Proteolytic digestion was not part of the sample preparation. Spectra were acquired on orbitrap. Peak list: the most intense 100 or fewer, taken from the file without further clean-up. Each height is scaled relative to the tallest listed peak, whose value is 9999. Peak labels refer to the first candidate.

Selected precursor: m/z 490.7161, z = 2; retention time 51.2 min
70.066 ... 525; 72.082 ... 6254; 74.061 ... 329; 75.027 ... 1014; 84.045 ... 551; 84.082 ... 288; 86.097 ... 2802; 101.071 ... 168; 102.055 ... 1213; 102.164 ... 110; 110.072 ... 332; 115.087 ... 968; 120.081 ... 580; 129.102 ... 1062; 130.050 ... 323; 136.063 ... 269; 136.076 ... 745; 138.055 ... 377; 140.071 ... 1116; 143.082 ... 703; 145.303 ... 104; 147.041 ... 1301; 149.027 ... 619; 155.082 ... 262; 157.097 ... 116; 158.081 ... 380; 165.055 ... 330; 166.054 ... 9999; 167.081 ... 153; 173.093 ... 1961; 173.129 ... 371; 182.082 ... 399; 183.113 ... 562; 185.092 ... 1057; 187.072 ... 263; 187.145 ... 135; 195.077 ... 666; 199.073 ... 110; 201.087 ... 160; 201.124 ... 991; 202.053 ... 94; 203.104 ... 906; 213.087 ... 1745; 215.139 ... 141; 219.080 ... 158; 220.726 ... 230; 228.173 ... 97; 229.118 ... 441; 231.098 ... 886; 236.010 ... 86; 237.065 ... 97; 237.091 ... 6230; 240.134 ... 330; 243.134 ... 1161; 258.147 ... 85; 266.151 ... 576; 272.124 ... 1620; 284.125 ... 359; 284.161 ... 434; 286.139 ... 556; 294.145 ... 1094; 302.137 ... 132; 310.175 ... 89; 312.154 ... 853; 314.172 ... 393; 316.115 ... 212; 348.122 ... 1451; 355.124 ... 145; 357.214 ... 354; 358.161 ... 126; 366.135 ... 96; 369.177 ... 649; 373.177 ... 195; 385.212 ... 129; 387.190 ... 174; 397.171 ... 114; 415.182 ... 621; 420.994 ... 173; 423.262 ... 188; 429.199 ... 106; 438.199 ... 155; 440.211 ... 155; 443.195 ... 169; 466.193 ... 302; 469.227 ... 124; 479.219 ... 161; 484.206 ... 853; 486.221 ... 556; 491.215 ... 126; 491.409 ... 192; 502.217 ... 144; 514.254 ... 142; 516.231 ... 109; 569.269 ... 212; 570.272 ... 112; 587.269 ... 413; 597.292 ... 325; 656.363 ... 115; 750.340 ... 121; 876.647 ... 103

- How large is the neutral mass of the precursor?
  From (m/z − 1.00728) × 2 we get 979.418 Da.

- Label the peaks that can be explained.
  y1+ +M[Oxidation] = 166.054, y2+ +A = 237.091, y3+ +E = 366.135, y4+ +L = 479.219, y7+ +VGD = 750.340, b2+ +ET = 231.098, b4+ +VG = 387.190, b5+ +D = 502.217, y2-CH4SO+ = 173.093, y2-H2O+ = 219.080, y3-CH4SO+ = 302.137, y3-H2O+ = 348.122, y6-CH4SO+ = 587.269, b2-H2O+ = 213.087, b3-H2O+ = 312.154, b4-H2O+ = 369.177, b5-H2O+ = 484.206, b6-H2O+ = 597.292, a1+ = 102.055, a2+ = 203.104, internal VG-CO = 129.102, internal VG = 157.097, internal TV-CO = 173.129, internal TV-H2O = 183.113, internal EA = 201.087, internal TV = 201.124, internal LE-CO = 215.139, internal DL = 229.118, internal TVG-H2O = 240.134, internal LE = 243.134, internal TVG = 258.147, internal VGD = 272.124, internal GDL = 286.139, internal LEA = 314.172, internal DLE = 358.161, internal VGDL = 385.212, internal GDLE = 415.182, internal DLEA = 429.199, imm V = 72.082, imm T = 74.061, imm E-H2O = 84.045, imm L/I = 86.097

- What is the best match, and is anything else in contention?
  ETVGDLEAM[Oxidation]
Conf.: firm